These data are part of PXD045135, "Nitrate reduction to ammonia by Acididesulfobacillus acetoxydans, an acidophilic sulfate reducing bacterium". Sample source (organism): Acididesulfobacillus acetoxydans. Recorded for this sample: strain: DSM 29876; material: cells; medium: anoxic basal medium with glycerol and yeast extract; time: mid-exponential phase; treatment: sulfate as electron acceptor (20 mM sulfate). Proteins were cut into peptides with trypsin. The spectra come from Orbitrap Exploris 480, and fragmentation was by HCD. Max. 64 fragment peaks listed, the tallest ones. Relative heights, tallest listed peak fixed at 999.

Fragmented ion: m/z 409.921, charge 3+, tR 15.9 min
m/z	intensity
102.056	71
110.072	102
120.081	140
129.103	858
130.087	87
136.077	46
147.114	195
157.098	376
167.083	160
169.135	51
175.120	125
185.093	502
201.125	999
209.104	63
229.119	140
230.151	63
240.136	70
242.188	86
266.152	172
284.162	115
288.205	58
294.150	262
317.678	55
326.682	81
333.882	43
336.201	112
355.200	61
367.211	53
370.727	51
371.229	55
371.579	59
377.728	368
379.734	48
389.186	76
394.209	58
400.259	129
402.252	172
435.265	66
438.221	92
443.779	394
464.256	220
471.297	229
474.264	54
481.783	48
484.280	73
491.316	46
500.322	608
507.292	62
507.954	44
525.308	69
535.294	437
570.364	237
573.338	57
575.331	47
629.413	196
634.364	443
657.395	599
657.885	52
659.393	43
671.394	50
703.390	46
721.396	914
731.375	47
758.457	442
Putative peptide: DILKEKVNLR, 0.99
Modifications: none
Theoretical neutral mass: 1226.7347 Da
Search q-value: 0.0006
Organism: Acididesulfobacillus acetoxydans
Peak labels:
102.056	71	imm. E
110.072	102	?
120.081	140	?
129.103	858	?
130.087	87	?
136.077	46	?
147.114	195	?
157.098	376	?
167.083	160	?
169.135	51	?
175.120	125	y1
185.093	502	?
201.125	999	a2
209.104	63	?
229.119	140	b2
230.151	63	?
240.136	70	?
242.188	86	?
266.152	172	?
284.162	115	?
288.205	58	y2
294.150	262	?
317.678	55	?
326.682	81	?
333.882	43	y8+++
336.201	112	?
355.200	61	?
367.211	53	?
370.727	51	y6-H2O++
371.229	55	LKE internal
371.579	59	y9+++
377.728	368	?
379.734	48	y6++
389.186	76	?
394.209	58	?
400.259	129	?
402.252	172	y3
435.265	66	y7-NH3++
438.221	92	?
443.779	394	y7++
464.256	220	?
471.297	229	?
474.264	54	?
481.783	48	?
484.280	73	?
491.316	46	y8-H2O++
500.322	608	y8++
507.292	62	?
507.954	44	?
525.308	69	?
535.294	437	?
570.364	237	?
573.338	57	?
575.331	47	?
629.413	196	y5
634.364	443	?
657.395	599	?
657.885	52	?
659.393	43	?
671.394	50	?
703.390	46	?
721.396	914	?
731.375	47	?
758.457	442	y6